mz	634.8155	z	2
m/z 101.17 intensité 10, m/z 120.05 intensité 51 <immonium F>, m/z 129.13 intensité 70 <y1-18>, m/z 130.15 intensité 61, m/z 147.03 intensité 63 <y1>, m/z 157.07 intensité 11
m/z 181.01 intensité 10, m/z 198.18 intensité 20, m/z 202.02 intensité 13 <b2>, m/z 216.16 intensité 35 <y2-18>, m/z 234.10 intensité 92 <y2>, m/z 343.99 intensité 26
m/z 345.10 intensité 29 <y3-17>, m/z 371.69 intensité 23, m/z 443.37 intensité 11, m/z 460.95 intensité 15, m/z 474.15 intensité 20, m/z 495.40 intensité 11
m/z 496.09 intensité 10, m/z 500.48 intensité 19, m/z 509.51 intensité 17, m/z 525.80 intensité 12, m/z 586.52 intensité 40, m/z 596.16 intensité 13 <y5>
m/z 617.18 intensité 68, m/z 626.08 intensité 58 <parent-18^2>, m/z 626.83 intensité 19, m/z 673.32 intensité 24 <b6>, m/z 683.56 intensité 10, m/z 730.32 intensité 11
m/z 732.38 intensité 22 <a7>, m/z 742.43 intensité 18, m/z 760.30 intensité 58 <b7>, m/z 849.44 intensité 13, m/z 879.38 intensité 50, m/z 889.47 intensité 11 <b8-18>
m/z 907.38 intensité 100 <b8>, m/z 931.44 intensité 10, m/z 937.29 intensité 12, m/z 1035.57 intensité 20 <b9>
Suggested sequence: SNIRDSSFQSK (0.99)
PTMs: none
Molecular formula: C52H85N17O20
Monoisotopic mass: 1267.6157 Da
Matched intensity: 56%
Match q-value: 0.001
Observed mass: 1267.616 Da

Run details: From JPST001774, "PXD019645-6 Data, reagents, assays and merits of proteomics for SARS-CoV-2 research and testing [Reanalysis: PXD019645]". Peptides were generated by digestion with trypsin. Spectrometer: Orbitrap Fusion Lumos. Fragment m/z values are accurate only to about 0.5.